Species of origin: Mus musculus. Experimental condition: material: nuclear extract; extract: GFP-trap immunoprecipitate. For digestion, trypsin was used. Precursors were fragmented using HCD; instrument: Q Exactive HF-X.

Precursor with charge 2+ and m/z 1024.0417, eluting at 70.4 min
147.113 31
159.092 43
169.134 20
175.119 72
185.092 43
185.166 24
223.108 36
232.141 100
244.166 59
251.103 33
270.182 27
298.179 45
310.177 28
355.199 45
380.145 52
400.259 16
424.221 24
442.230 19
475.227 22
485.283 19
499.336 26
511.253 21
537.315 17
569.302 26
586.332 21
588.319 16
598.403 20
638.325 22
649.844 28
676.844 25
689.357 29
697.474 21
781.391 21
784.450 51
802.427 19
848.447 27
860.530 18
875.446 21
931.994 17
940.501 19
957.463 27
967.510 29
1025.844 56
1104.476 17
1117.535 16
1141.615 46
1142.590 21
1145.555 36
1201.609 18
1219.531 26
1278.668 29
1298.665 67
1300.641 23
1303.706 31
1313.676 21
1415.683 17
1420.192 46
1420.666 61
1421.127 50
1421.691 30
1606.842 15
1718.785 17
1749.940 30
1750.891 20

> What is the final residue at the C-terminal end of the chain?
Lysine [K].

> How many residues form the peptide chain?
The peptide has 19 residues.

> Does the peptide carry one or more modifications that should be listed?
Yes, the peptide is modified: acetylation on the N-terminus.

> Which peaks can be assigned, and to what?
{"y1 +K": 147.113, "y2 +P": 244.166, "y4 +RV": 499.336, "y5 +V": 598.403, "y6 +V": 697.474, "y7 +Y": 860.530, "y17++": 931.994, "y18++ +A": 967.510, "b2 +[Acetyl]-AA": 185.092, "b3 +L": 298.179, "b4 +G": 355.199, "b5 +S": 442.230, "b10": 957.463, "b5-H2O": 424.221, "b6-H2O": 511.253, "a3": 270.182}

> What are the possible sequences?
* [Acetyl]-AALGSSSQNVTEYVVRVPK (99%)